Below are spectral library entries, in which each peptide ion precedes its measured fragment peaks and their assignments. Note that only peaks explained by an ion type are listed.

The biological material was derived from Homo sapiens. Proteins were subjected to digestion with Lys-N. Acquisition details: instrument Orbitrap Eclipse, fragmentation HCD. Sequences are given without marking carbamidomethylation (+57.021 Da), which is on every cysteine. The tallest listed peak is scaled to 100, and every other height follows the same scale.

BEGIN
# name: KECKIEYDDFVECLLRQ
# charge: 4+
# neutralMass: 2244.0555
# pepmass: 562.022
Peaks
(120.080 | 97.1) <imm(F)>
(133.043 | 31.3) <imm(C(cam))>
(136.076 | 27.6) <imm(Y)>
(147.076 | 18.2) <y1>
(303.179 | 28.2) <y2>
(416.263 | 64.9) <y3>
(529.347 | 57.4) <y4>
(591.260 | 54.4) <b9++>
(664.791 | 31.0) <b10++>
(665.298 | 38.5) <b10++ isotope>
(689.372 | 100.0) <y5>
(800.400 | 20.5) <y6-H2O>
(801.408 | 21.6) <y6-NH3>
(818.417 | 56.7) <y6>
(1181.515 | 19.1) <b9>
END
Confidence: firm